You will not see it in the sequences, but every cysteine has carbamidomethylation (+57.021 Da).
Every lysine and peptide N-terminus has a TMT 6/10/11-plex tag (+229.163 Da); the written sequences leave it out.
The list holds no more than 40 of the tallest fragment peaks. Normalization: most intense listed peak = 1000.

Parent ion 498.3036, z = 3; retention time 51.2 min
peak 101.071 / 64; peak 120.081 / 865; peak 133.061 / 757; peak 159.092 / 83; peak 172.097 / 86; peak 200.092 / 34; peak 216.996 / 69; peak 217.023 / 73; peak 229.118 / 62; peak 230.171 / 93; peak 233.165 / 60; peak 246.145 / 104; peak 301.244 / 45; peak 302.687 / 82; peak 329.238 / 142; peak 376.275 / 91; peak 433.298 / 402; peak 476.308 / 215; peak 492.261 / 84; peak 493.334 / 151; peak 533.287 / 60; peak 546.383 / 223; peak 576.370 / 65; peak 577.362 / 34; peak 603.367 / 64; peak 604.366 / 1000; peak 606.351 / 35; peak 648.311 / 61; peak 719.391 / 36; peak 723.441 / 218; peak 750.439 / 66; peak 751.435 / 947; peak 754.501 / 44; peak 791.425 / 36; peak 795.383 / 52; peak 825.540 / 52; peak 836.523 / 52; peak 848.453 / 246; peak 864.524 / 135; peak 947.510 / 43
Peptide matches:
  DFIWGVIGK [confident]
Modified residues: only the fixed ones; Molecular formula: C67[13C]8H115N13[15N]2O16; Calculated mass: 1491.8855 Da; Share of listed intensity explained: 31%; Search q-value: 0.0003; Protein match: Protein kinase C epsilon type (Prkce, P09216); Position in protein: 188-196; Taxon: Rattus norvegicus; Precursor neutral mass: 1491.889 Da
Marked peaks:
  120.08 imm. F
  159.09 imm. W
  230.17 intact tag
  376.28 y1
  433.30 y2
  492.26 b2
  546.38 y3
  577.36 a3
  791.43 b4
  848.45 b5
  947.51 b6

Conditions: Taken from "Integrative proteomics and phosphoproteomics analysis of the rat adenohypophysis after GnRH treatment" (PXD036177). The material is from Rattus norvegicus. Recorded for this sample: material: adenohypophysis; multiplexed conditions: negative control and GnRH (gonadorelin) treated. Protease: trypsin. The instrument was Q Exactive HF, and the fragmentation method was HCD.